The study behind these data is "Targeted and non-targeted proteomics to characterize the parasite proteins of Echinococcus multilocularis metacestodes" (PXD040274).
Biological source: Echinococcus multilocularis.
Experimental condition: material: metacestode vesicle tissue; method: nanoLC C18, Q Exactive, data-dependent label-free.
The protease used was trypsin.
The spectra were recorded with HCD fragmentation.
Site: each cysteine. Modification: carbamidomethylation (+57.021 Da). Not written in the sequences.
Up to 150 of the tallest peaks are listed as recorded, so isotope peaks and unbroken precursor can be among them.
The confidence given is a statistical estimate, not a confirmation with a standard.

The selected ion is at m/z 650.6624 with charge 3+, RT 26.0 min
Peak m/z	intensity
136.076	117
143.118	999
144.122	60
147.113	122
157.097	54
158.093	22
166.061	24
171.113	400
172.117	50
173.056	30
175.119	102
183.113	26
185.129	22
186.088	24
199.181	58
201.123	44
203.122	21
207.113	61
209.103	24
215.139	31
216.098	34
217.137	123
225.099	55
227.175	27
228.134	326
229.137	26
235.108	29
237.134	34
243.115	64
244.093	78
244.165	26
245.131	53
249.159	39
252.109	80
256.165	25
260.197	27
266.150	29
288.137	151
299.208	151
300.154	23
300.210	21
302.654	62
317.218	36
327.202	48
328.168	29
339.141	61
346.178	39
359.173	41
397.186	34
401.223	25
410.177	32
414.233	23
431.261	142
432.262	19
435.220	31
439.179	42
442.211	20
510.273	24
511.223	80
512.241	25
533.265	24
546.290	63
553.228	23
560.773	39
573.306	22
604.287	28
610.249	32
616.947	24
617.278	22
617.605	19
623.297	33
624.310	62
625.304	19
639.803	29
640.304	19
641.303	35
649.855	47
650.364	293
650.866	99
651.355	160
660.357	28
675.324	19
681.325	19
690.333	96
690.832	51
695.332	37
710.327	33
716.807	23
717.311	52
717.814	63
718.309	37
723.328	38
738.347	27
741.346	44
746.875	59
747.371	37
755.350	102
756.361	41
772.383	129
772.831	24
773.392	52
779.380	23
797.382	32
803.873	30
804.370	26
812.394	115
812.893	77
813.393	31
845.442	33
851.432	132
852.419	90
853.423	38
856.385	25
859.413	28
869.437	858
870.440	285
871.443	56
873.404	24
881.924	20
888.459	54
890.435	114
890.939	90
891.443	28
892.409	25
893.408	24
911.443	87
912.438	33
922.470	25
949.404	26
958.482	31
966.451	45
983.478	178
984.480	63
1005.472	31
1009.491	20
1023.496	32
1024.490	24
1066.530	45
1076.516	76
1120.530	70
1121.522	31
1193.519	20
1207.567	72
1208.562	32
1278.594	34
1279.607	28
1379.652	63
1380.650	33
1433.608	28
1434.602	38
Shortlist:
- AVGVMITASHNPPEDNGLK (99%)
Theoretical neutral mass: 1948.9677 Da
Mass error: -1.2 ppm
Share of listed intensity explained: 66%
Bonds covered: 17 of 18
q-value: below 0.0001
Protein match: Phosphoacetylglucosamine mutase (A0A068Y8R5)
Taxon: Echinococcus multilocularis
Precursor neutral mass: 1948.965 Da
Annotation:
143.118,a2
869.437,y8
171.113,b2
228.134,b3
870.440,y8 13C
983.478,y9
299.208,y3-H2O
288.137,int(GVM)
431.261,y4
851.432,y8-H2O
772.383,y7
217.137,int(MI-CO)
147.113,y1
812.394,y15^2
890.435,y17^2
755.350,y7-NH3
690.333,y13^2
890.939,y17^2 13C
252.109,int(HN)
812.893,y15^2 13C
1207.567,y11
1120.530,y10
1379.652,y13
546.290,y5
984.480,y9 13C
339.141,int(SHN)
144.122,a2 13C
746.875,y14^2
871.443,y8 13C2
225.099,int(SH)
157.097,int(VG)
245.131,int(MI)
773.392,y7 13C
690.832,y13^2 13C
172.117,b2 13C
327.202,b4
966.451,y9-NH3
439.179,int(PPED)
560.773,y10^2
346.178,int(MIT)
747.371,y14^2 13C
317.218,y3
397.186,int(TASH)
1278.594,y12
1380.650,y13 13C
1208.562,y11 13C
410.177,int(ASHN)
610.249,int(PPEDNG)
435.220,y8^2
215.139,int(IT)
813.393,y15^2 13C2
803.873,y15-NH3^2
639.803,y12^2
328.168,int(MIT-H2O)
1279.607,y12 13C
604.287,y11^2
891.443,y17^2 13C2
260.197,y2
229.137,b3 13C
804.370,y15-NH3^2 13C
256.165,int(VGV)
401.223,int(GVMI)
553.228,int(PPEDN)
414.233,y4-NH3
300.210,y3-H2O 13C
881.924,y17-NH3^2
681.325,y13-H2O^2
640.304,y12^2 13C
432.262,y4 13C
675.324,y6